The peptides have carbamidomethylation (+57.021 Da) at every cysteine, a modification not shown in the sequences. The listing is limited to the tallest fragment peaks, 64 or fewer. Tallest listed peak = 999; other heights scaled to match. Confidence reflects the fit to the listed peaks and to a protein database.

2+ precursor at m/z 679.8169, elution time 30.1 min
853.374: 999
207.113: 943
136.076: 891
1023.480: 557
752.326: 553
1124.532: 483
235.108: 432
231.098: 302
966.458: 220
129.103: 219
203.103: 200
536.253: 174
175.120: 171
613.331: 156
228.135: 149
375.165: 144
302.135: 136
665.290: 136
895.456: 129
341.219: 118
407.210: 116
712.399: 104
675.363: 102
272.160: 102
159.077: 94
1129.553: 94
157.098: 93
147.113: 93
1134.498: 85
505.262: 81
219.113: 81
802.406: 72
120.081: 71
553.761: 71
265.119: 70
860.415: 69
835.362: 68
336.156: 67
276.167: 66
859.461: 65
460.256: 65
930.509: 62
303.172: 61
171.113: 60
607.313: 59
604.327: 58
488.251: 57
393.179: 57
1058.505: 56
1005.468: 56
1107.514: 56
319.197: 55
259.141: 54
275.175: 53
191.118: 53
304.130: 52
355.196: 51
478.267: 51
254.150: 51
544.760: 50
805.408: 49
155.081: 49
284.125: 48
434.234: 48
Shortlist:
* AYTGLTSEEMTR (99%)
Bond coverage: 10 of 11; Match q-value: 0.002; From protein: Aspartate aminotransferase (FUG_LOCUS296850, A0A4U9FAG3); Residues: 374-385
Peak identities:
m/z 853.37: y7
m/z 207.11: a2
m/z 136.08: immonium Y
m/z 1023.48: y9
m/z 752.33: y6
m/z 1124.53: y10
m/z 235.11: b2
m/z 966.46: y8
m/z 536.25: y4
m/z 175.12: y1
m/z 375.17: b4-H2O
m/z 665.29: y5
m/z 407.21: y3
m/z 272.16: int. TGL
m/z 159.08: int. TG
m/z 553.76: y10-H2O^2+
m/z 265.12: int. YT
m/z 835.36: y7-H2O
m/z 336.16: b3
m/z 276.17: y2
m/z 171.11: int. GL
m/z 607.31: b6
m/z 488.25: b5-H2O
m/z 393.18: b4
m/z 1005.47: y9-H2O
m/z 1107.51: y10-NH3
m/z 259.14: y2-NH3
m/z 254.15: int. TGL-H2O

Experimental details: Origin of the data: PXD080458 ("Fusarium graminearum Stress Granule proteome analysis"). The sample material stems from Fusarium graminearum. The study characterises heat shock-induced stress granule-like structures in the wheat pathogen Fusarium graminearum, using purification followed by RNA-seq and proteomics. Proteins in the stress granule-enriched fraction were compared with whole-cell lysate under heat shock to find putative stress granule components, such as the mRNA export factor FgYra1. The sample: extract: stress granule-enriched fraction. Digestion was done with trypsin. Instrument of acquisition: Q Exactive.